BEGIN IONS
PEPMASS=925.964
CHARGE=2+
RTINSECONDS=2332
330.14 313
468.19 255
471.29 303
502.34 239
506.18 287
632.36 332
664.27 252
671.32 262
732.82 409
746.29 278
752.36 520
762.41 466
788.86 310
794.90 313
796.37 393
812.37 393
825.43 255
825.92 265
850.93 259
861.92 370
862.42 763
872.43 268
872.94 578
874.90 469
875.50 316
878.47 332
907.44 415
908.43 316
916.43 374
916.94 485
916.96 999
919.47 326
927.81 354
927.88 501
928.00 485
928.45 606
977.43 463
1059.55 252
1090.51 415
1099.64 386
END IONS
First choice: SNAEFDKNAIEDEIKK
Probability: 0.60
Competing matches: SNAEFDKNAIEDELKK - 0.30
Assignments (best match):
y5	632.36
b6	664.27
b14^2	788.86
y14^2	825.43
parent-H2O^2	916.96
b9	977.43
y9	1059.55
b10	1090.51

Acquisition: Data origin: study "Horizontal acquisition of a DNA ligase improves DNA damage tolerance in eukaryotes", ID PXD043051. The origin of the sample is Adineta vaga. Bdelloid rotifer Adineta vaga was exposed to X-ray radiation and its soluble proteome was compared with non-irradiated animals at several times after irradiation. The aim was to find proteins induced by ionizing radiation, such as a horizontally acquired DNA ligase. Protein digestion was performed with trypsin. The spectra were recorded on timsTOF Pro.